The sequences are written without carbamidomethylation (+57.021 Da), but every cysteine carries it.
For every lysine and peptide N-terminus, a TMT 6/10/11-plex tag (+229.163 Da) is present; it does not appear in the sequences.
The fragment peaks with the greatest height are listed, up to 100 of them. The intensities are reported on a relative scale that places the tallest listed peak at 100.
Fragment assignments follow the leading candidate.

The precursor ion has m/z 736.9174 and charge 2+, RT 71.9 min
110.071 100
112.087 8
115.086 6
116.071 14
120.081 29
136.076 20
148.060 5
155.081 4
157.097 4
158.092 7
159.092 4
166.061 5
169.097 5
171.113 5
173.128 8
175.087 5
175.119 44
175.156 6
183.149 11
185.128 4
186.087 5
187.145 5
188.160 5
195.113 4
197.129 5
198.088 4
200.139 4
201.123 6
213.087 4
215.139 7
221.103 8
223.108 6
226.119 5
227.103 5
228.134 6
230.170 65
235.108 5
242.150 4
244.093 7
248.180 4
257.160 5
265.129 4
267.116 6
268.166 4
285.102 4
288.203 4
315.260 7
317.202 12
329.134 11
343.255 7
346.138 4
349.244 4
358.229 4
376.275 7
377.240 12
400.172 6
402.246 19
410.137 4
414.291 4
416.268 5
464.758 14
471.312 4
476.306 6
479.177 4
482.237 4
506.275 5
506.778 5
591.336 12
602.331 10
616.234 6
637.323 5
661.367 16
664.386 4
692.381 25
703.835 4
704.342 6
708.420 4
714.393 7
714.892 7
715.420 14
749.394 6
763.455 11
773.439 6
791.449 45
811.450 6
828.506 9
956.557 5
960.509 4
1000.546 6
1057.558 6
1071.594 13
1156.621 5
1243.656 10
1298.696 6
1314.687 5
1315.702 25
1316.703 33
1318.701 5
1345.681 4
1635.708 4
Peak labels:
ion	m/z
whole tag	230.170
y1	175.119
y3	402.246
b5	715.420
b8	1071.594
b1	317.202
b4	602.331
b6	828.506
imm R-NH3	112.087
y1-NH3	158.092
y8	1000.546
y9	1057.558
b10	1298.696
b7	956.557
y10	1156.621
b2	416.268
y2-NH3	257.160
Sequences that fit:
1) SVGELLQN[Deamidated]QVR - 0.98
Formula: C60[13C]4H110N17[15N]O21 | Theoretical neutral mass: 1471.8197 Da | Precursor mass error: +0.3 ppm | Bonds covered: 9 of 10 | Measured neutral mass: 1471.820 Da

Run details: Sampled organism(s): Synechococcus elongatus PCC 7942 = FACHB-805. Conditions of this sample: strain: PCC 7942; time: dawn; extract: insoluble pellet fraction. Peptides were generated by digestion with trypsin. The spectra come from Orbitrap Fusion Lumos, and fragmentation was by HCD.